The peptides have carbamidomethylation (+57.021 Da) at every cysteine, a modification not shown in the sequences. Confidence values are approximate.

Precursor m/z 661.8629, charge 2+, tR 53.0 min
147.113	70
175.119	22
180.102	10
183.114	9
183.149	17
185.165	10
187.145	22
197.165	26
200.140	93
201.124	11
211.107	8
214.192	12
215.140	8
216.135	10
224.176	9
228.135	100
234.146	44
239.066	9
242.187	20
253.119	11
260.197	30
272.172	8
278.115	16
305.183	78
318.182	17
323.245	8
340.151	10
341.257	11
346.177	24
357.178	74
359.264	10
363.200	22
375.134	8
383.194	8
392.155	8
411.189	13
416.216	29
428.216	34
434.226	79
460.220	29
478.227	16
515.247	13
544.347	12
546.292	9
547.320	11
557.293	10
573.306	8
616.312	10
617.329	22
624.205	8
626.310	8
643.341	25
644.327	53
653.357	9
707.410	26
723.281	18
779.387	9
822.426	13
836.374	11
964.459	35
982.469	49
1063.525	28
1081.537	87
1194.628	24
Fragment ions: {"147.113": "y1 +K", "260.197": "y2 +L", "359.264": "y3 +V", "544.347": "y5 +GQ", "707.410": "y6 +Y", "982.469": "y8 +CD", "1081.537": "y9 +V", "1194.628": "y10 +I", "242.187": "b2 +KI", "341.257": "b3 +V", "616.312": "b5 +CD", "964.459": "b8 +YGQ", "1063.525": "b9 +V", "224.176": "b2-H2O", "323.245": "b3-H2O", "214.192": "a2", "375.134": "int. VCD"}
Suggested sequence: KIVCDYGQVLK (very high)
Chemical formula: C59H99N15O17S; Precursor error: +3.7 ppm; Cleavages seen: 8 of 10; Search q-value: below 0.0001; Protein match: Hemocytin (P98092); Protein positions: 2366-2376; Observed mass: 1321.711 Da; Stretches of unproven order: C4-D5, G7-Q8

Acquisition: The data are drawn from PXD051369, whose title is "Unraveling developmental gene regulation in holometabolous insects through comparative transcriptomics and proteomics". The sample originates from Bombyx mori. Digest: trypsin. MS/MS on Orbitrap Exploris 480, fragmentation by HCD.